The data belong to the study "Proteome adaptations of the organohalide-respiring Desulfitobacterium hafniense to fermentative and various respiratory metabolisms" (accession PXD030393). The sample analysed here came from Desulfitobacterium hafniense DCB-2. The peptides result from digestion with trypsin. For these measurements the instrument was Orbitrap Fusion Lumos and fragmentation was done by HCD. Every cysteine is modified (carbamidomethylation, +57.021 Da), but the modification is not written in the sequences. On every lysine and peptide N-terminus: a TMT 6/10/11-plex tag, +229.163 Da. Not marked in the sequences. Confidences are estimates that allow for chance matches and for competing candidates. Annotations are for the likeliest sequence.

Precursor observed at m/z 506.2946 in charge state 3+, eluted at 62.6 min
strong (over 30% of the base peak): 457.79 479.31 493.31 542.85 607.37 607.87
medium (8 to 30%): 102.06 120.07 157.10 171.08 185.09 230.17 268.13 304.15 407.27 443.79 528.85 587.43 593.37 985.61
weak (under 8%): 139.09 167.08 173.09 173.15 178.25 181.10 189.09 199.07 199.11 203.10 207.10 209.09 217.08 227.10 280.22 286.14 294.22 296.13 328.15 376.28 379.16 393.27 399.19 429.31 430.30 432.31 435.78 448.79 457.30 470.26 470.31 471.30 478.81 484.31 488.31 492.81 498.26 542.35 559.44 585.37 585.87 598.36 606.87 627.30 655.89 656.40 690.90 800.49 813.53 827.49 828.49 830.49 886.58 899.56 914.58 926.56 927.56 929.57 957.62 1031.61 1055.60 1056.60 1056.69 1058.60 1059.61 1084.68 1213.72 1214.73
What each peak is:
120.07	y1
207.10	y2
304.15	y3
587.43	b1
294.22	b1(2+)
813.53	b3
407.27	b3(2+)
914.58	b4
457.79	b4(2+)
985.61	b5
493.31	b5(2+)
1084.68	b6
542.85	b6(2+)
1213.72	b7
607.37	b7(2+)
655.89	b8(2+)
102.06	y1-18
189.09	y2-18
286.14	y3-18
448.79	b4-18(2+)
484.31	b5-18(2+)
598.36	b7-18(2+)
559.44	a1
886.58	a4
957.62	a5
1056.69	a6
157.10	int. PS-28
167.08	int. PS-18
173.09	int. TA
185.09	int. PS
199.11	int. PE-28
209.09	int. PE-18
227.10	int. PE
328.15	int. PET
399.19	int. PETA
498.26	int. PETAV
627.30	int. PETAVE
230.17	tag ion
607.87	b7(2+)+i
1214.73	b7+i
Putative IDs:
  KPETAVEPST (0.99)
Modifications: only the fixed ones | Calculated mass: 1515.8550 Da | Error: +4.6 ppm | Intensity explained: 69% | From protein: Probable membrane transporter protein (Dhaf_0238, B8G0N7) | Neutral mass: 1515.862 Da | Order not shown by the fragments: P2-E3